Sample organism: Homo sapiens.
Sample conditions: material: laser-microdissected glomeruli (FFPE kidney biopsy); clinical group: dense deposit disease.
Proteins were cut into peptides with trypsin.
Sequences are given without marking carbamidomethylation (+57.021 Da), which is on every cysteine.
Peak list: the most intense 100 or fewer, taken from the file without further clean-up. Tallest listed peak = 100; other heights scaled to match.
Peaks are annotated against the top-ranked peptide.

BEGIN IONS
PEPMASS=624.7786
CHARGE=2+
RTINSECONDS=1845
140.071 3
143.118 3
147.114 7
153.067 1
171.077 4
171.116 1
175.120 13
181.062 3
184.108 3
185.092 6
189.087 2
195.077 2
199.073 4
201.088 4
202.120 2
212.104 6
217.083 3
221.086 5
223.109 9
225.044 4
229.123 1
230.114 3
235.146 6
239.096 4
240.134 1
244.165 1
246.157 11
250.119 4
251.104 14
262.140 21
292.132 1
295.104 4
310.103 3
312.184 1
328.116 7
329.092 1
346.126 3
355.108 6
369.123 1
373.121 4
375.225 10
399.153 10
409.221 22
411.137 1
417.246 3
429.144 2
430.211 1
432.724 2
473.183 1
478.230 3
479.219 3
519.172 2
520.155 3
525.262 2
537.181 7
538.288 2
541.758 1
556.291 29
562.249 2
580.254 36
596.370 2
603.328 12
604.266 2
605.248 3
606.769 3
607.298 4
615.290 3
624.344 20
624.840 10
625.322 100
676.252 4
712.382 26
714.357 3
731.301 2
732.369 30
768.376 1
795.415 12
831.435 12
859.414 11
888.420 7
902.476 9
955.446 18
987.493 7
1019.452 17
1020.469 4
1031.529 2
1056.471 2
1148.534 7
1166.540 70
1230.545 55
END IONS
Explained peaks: 175.120 (y1 +R), 246.157 (y2 +A), 409.221 (y3 +Y), 556.291 (y4 +F), 712.382 (y5 +K[+27.9949]), 859.414 (y6 +M[+15.9949]), 430.211 (y6++), 1019.452 (y7 +C), 230.114 (b2 +QT), 537.181 (b4 +CM[+15.9949]), 795.415 (y6-CH4SO), 955.446 (y7-CH4SO), 212.104 (b2-H2O), 373.121 (b3-NH3), 473.183 (b4-CH4SO), 519.172 (b4-H2O), 520.155 (b4-NH3), 676.252 (b5-NH3), 202.120 (a2)
Best hit: QTCM[+15.9949]K[+27.9949]FYAR
Match probability: 0.90
Modified residues: oxidation on M4 and formylation on K5; Molecular formula: C53H81N15O16S2; Precursor mass error: -0.1 ppm; Backbone bonds with an ion: 7 of 8; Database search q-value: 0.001; From protein: Clusterin (CLU, P10909); Residues: 119-127; Measured neutral mass: 1247.543 Da; Residues whose order the peaks leave open: Q1-T2